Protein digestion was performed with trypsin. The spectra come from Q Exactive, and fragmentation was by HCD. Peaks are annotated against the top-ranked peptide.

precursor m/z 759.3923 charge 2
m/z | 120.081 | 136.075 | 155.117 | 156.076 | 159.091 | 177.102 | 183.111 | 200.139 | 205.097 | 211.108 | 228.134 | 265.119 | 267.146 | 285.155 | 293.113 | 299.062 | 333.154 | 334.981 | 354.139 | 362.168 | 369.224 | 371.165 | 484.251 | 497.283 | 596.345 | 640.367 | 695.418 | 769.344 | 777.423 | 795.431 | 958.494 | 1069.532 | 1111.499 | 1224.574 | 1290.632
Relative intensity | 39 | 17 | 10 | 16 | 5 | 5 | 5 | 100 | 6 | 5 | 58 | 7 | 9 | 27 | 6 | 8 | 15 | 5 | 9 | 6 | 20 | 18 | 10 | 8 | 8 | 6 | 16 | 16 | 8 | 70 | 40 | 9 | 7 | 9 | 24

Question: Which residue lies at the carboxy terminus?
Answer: Residue: histidine (H).

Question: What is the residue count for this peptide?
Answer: It contains 13 residues.

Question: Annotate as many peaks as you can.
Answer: 120.081 (immonium F), 136.075 (immonium Y), 156.076 (y1), 177.102 (GF-28 internal), 200.139 (a2), 205.097 (GF internal), 211.108 (b2-17), 228.134 (b2), 267.146 (b3-18), 285.155 (b3), 333.154 (GFQ internal), 354.139 (y3-17), 362.168 (YPT internal), 371.165 (y3), 484.251 (y4), 640.367 (PTLIQS internal), 777.423 (y7-18), 795.431 (y7), 958.494 (y8), 1069.532 (y9-17), 1290.632 (y11)

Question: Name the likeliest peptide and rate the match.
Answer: NIGFQYPTLIQSH, firm